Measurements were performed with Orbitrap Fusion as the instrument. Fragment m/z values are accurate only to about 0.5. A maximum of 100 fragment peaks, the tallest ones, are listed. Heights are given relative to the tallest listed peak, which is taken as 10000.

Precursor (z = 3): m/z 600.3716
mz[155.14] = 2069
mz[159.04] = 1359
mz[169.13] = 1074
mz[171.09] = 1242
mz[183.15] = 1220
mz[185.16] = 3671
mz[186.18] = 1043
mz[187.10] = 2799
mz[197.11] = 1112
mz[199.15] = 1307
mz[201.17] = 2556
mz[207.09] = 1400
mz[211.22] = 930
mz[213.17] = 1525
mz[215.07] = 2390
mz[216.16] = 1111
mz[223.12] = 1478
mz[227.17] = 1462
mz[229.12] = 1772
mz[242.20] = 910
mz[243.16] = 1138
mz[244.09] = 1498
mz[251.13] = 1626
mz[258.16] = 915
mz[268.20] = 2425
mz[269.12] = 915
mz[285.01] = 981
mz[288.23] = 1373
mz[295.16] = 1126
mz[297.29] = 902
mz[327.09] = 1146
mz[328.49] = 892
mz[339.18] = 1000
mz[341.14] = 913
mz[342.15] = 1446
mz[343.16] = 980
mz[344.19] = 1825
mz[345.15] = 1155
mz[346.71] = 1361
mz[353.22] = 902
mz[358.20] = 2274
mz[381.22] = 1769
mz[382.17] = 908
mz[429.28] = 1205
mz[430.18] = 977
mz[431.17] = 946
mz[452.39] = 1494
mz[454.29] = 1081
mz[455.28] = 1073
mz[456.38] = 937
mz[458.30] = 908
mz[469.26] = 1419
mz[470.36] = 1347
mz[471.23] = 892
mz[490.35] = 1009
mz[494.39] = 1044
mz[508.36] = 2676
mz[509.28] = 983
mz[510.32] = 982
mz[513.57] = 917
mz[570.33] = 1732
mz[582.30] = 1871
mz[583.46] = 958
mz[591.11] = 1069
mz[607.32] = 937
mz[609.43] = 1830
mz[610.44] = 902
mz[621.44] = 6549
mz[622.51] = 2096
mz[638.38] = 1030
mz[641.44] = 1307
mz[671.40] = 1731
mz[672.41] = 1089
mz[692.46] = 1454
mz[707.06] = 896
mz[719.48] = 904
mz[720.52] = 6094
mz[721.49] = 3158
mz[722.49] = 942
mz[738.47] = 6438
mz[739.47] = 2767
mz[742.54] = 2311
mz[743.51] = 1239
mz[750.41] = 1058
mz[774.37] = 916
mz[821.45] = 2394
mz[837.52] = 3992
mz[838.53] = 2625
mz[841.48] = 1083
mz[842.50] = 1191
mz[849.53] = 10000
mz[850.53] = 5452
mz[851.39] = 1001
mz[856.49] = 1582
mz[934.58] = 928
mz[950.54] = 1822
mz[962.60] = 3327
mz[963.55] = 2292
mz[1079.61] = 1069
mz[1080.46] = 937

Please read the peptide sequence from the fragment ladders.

The precursor appears at m/z 600.3716 with charge 3+; its neutral mass is 1798.093 Da.

y ladder, starting at 19.018 for water plus a proton, read from the C-terminus:
y 155.14: +136.12 = an unassigned stretch
y 268.20: +113.06 = L/I
y 381.22: +113.02 = L/I
y 494.39: +113.17 = L/I
y 609.43: +115.04 = D
y 738.47: +129.04 = E
y 837.52: +99.05 = V
y 950.54: +113.02 = L/I
y 1079.61: +129.07 = E
From the final y ion to the full peptide (MH+): 719.49 = an unassigned stretch

Stepping through the b ions from the N-terminus, beginning from a proton (1.007):
b 508.36: +507.35 = an unassigned stretch
b 621.44: +113.08 = L/I
b 720.52: +99.08 = V
b 849.53: +129.01 = E
b 962.60: +113.07 = L/I

Reading, N- to C-terminus: (507.35 Da)LVELVEDLLL(136.12 Da) (unresolved stretches are given as masses). L = Leu or Ile.

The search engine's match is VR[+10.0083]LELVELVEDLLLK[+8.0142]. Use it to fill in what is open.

VR[+10.0083]LE weighs 507.304, for the gap of 507.35.
K[+8.0142] weighs 136.109, for the gap of 136.12.
Total: 1798.093 Da calculated, 1798.093 Da from the precursor.

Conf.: secure
Marked peaks: y1 = 155.14 | y2 = 268.20 | y3 = 381.22 | y4 = 494.39 | y5 = 609.43 | y6 = 738.47 | y7 = 837.52 | y8 = 950.54 | y9 = 1079.61 | b4 = 508.36 | b5 = 621.44 | b6 = 720.52 | b7 = 849.53 | b8 = 962.60 | b4-H2O = 490.35 | b4 iso1 = 509.28 | y5 iso1 = 610.44 | b5 iso1 = 622.51 | b6 iso1 = 721.49 | y6 iso1 = 739.47 | y7 iso1 = 838.53 | b8 iso1 = 963.55